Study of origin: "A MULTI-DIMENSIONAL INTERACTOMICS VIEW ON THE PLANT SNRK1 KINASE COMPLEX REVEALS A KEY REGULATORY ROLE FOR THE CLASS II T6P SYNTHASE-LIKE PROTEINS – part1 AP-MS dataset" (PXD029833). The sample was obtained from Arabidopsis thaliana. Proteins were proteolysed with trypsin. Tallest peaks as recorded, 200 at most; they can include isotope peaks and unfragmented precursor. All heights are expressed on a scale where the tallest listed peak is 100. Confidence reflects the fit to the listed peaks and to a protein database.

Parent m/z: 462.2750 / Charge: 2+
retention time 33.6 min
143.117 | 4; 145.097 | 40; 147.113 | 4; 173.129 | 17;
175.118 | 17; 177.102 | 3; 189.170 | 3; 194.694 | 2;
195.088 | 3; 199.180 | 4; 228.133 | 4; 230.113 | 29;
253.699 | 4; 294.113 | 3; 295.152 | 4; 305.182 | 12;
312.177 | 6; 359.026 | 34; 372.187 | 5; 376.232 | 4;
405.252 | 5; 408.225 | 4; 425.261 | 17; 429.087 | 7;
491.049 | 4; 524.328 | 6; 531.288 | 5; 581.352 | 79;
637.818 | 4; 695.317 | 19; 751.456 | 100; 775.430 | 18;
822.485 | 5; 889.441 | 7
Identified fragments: 175.118 -> y1 | 312.177 -> y2 | 425.261 -> y3 | 524.328 -> y4 | 581.352 -> y5 | 751.456 -> y7 | 376.232 -> y7^2 | 230.113 -> b3 | 295.152 -> y2-NH3 | 145.097 -> a2 | 228.133 -> int GLG
Putative IDs:
  TAGLGVIHR: near certain, 99%
Modified residues: none; Elemental formula: C40H70N14O11; Monoisotopic mass: 922.5348 Da; Error: +0.6 ppm; Intensity explained: 63%; Bond coverage: 7 of 8; Specificity: one end was not made by the enzyme